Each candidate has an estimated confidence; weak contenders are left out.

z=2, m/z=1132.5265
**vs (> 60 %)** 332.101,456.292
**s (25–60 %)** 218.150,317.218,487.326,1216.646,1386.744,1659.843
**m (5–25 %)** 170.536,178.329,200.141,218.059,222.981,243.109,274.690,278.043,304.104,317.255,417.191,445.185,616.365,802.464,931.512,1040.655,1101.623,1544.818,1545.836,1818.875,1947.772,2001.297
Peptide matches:
- GC[Carbamidomethyl]NLC[Carbamidomethyl]DGTGLDGLESVEGIVAK 99%
Mods: carbamidomethylation on C2 and carbamidomethylation on C5; Molecular formula: C92H154N26O36S2; Calculated mass: 2263.0460 Da; Explained intensity: 69%; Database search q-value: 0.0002
What each peak is: 200.141 y(2)-H2O; 218.059 b(2); 218.150 y(2); 304.104 a(3); 317.218 y(3); 332.101 b(3); 417.191 a(4); 445.185 b(4); 487.326 y(5); 616.365 y(6); 802.464 y(8); 931.512 y(9); 1101.623 y(11); 1216.646 y(12); 1386.744 y(14); 1544.818 y(16); 1659.843 y(17)

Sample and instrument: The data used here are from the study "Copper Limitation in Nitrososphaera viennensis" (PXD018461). The sample is from Nitrososphaera viennensis EN76. The digest was prepared with trypsin. The experiment used Q Exactive Plus as its mass spectrometer. The peak lists were processed by MaxQuant, which moves fragments of known charge to their 1+ m/z.